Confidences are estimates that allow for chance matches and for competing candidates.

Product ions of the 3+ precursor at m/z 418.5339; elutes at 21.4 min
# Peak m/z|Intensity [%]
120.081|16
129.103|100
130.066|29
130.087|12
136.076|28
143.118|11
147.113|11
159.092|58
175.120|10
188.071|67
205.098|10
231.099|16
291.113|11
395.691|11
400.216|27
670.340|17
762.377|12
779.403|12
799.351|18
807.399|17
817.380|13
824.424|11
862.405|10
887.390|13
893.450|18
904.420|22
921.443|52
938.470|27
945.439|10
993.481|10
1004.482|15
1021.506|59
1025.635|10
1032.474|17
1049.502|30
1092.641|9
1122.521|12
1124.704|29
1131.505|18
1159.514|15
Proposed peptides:
#1 NENRRHNQW (fairly confident, 95%)
Molecular formula: C51H76N22O16; Monoisotopic mass: 1252.5810 Da; Mass error: -0.9 ppm; Intensity explained: 39%; Bond coverage: 4 of 8; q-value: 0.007; Precursor neutral mass: 1252.580 Da; Order taken from the database: N1-R5
Identified fragments: {"205.098": "y1", "670.340": "b5", "807.399": "b6", "921.443": "b7", "1049.502": "b8", "993.481": "y7-NH3", "1122.521": "y8-NH3", "395.691": "b6-NH3^2", "904.420": "b7-NH3", "1032.474": "b8-NH3", "779.403": "a6", "893.450": "a7", "1021.506": "a8", "159.092": "imm. W"}

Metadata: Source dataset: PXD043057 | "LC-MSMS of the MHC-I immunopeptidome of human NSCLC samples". The sample analysed here came from Homo sapiens. Sample details: material: lung tumor tissue; clinical group: non-small cell lung carcinoma; extract: MHC class I immunoprecipitation (W6/32), eluted peptides. No protease was added before measurement. Instrument of acquisition: orbitrap.